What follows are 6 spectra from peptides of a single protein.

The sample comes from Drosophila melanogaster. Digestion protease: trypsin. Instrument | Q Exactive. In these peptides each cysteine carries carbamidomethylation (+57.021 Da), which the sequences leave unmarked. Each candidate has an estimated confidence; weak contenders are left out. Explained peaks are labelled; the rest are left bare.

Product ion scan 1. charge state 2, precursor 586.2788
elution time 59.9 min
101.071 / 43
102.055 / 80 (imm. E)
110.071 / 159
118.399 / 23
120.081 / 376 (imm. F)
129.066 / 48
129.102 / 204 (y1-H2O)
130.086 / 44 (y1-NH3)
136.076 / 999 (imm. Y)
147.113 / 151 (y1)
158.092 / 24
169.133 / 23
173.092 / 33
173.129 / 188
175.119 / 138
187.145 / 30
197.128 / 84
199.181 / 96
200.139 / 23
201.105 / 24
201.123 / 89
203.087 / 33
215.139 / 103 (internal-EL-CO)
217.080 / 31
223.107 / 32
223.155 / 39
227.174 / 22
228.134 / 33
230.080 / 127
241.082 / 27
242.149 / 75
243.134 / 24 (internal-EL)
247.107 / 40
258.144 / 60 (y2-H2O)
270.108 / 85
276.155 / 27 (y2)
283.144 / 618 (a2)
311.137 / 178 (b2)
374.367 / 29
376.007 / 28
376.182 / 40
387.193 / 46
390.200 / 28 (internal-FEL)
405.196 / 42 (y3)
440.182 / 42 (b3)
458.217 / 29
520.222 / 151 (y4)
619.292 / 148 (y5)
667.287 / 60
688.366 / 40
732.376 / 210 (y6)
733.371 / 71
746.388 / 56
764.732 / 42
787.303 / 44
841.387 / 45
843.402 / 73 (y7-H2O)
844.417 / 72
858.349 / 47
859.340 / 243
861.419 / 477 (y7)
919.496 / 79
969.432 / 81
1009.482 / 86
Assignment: YFELVDEEK, firm

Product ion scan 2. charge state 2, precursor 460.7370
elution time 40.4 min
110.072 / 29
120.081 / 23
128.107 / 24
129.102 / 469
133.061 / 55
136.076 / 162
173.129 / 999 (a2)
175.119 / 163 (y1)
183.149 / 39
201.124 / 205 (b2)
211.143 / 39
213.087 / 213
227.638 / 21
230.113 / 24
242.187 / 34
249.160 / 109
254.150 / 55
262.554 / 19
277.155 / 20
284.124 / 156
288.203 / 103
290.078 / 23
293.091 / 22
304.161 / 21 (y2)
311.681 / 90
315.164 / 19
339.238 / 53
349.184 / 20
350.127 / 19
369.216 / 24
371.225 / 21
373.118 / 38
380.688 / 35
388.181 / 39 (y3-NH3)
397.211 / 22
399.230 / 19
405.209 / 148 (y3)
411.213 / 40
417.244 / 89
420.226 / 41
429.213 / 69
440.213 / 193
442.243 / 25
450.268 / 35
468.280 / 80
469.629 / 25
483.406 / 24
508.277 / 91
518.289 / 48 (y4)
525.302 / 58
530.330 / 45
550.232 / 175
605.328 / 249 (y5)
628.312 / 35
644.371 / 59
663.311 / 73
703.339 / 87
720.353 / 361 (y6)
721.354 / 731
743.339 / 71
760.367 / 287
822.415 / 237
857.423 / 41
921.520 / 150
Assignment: SLDSITER, firm

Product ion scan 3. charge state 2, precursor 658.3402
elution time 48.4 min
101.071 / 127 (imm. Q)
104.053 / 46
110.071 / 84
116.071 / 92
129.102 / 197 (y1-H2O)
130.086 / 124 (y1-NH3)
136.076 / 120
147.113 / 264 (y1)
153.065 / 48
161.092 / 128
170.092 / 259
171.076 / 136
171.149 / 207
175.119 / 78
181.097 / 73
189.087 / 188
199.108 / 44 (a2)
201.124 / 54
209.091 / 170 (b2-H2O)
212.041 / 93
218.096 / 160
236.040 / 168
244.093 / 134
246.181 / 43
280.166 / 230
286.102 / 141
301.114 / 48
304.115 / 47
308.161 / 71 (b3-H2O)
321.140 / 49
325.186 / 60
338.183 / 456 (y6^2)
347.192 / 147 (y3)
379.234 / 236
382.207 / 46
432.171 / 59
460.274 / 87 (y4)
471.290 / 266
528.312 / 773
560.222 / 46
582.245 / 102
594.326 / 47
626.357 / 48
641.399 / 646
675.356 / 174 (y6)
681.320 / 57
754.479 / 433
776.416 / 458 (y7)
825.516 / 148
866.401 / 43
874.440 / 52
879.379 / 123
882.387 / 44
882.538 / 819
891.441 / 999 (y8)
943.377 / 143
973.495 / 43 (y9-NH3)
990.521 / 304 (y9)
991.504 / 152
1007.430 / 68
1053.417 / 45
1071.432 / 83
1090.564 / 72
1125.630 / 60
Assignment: EPVVDTSQLAEK, firm
Apparently also in the isolation window: STDQGAILGPGAVK, 2+, precursor 657.36. Ions: 189.087 -> b2, 246.181 -> y2, 304.115 -> b3, 432.171 -> b4, 471.290 -> y5, 528.312 -> y6, 641.399 -> y7, 754.479 -> y8, 825.516 -> y9, 882.538 -> y10, 1125.630 -> y12

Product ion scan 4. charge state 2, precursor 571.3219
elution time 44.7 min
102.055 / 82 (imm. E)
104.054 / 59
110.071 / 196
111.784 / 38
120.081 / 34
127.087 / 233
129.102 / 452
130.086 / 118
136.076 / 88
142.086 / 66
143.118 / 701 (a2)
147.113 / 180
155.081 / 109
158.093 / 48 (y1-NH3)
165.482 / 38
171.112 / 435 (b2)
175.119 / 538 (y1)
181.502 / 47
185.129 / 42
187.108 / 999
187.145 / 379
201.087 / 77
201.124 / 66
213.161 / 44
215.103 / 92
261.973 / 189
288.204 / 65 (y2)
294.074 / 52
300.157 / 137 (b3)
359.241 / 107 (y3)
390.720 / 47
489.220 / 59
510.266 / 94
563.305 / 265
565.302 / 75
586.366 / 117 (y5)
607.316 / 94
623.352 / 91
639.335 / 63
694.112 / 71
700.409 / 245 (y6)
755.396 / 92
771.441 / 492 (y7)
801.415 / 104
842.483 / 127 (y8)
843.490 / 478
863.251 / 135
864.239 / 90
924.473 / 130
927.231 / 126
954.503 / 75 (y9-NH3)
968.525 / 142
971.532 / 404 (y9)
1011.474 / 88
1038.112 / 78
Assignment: AVEAANNLAIR, firm

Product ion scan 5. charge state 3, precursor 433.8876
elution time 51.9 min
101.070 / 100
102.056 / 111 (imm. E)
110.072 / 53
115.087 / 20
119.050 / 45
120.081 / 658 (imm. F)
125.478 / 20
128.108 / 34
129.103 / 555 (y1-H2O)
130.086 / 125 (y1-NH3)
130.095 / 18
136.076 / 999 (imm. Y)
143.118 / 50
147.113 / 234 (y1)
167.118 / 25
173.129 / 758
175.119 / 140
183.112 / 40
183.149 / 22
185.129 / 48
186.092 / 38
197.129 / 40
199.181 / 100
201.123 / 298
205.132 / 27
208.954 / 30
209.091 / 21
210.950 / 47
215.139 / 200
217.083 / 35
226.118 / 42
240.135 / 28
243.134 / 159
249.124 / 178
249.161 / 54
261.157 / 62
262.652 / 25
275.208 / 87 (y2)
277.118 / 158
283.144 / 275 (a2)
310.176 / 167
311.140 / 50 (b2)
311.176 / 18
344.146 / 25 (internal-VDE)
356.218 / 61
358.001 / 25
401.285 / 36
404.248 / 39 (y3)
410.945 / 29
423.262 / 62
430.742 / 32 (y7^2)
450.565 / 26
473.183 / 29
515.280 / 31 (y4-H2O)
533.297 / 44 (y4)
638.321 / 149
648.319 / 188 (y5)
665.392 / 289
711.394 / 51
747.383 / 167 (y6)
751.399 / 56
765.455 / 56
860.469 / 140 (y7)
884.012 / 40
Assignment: YFELVDEEKK, firm

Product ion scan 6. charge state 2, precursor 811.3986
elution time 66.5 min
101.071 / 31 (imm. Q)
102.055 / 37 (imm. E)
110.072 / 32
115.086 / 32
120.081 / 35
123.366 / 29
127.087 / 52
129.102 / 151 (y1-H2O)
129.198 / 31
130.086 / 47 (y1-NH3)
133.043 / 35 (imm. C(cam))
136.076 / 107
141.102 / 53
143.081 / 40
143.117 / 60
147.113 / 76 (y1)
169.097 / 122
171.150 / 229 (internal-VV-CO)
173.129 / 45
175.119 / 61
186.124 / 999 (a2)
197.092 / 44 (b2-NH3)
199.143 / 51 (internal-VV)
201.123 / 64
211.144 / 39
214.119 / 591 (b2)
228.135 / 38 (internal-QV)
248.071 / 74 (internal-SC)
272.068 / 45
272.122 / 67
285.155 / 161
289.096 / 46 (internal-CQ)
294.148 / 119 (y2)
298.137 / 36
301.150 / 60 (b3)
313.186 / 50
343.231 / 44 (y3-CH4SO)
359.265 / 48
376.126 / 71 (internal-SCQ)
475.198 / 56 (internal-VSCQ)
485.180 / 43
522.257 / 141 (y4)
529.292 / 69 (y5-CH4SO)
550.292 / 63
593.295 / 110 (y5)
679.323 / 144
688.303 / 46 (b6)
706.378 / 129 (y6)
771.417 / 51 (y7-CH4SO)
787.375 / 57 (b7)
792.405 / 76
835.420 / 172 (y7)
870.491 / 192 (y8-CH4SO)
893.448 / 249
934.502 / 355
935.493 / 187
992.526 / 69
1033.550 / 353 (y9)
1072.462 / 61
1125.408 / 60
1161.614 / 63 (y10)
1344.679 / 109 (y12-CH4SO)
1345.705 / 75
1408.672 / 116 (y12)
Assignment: NVSCQVVELADLM[Oxidation]K, firm

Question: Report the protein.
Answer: GH25986p (knon, Q8MSH2).

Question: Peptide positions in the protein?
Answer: NVSCQVVELADLMK (20-33), YFELVDEEK (110-118), YFELVDEEKK (110-119), EPVVDTSQLAEK (236-247), SLDSITER (305-312), AVEAANNLAIR (673-683).

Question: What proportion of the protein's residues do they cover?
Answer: The peptides cover 55 of the 734 residues, i.e. 7%.